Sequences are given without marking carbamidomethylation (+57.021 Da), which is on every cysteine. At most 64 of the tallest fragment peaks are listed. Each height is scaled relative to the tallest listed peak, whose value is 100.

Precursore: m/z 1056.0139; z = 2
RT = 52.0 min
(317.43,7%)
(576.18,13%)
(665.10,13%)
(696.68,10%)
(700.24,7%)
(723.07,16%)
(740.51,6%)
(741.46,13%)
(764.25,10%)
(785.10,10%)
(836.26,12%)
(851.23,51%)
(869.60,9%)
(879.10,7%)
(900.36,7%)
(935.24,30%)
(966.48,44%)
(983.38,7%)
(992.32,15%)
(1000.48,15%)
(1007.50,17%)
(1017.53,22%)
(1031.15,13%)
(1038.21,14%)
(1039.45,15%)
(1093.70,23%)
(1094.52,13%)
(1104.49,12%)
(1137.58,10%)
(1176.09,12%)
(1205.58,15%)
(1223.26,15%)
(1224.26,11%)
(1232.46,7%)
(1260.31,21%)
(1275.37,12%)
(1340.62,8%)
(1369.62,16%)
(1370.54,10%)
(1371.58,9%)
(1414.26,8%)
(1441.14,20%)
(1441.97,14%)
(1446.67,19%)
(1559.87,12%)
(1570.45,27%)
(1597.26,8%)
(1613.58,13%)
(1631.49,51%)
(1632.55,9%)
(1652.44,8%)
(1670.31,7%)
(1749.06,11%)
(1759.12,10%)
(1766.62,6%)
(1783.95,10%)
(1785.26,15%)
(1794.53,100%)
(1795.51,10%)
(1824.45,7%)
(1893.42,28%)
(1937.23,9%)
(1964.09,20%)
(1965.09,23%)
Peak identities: y6 665.10, y7 +W 851.23, y8 +D 966.48, y10 +EQ 1223.26, y13 +EAF 1570.45, b9 1017.53, b11 +QD 1260.31, b12 +W 1446.67, b14 +NA 1631.49, b15 +Y 1794.53, y14-17 1652.44, b7-18 723.07, b14-18 1613.58, a11 1232.46, y10 M+1 1224.26, b14 M+1 1632.55, b15 M+1 1795.51
Ranking:
* NLVDVEAFEQDWNAYVAK | 99%
Modifications: none | Elemental formula: C96H139N23O31 | Calculated mass: 2110.0007 Da | Precursor mass error: +5.9 ppm | Bonds covered: 8 of 17 | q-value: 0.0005 | Source protein: Carbohydrate ABC transporter substrate-binding protein (CUT1 family) (C8U37_11028, A0A2T5IJY1) | Organism: Trichococcus patagoniensis | Order not fixed by the main ion series: N1-V5, E6-F8, N13-A14, V16-K18

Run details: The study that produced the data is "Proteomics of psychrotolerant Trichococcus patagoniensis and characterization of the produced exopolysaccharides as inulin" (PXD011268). Species sampled: Trichococcus patagoniensis. Conditions of this sample: strain: DSM 18806T; material: cells; treatment: growth at 30 °C; extract: French press lysate, in-gel tryptic digest; fraction: gel slice b. Peptides were produced with trypsin as the protease. How were the spectra acquired? On LTQ Orbitrap, using CID. Expect fragment mass errors of up to 0.5 m/z.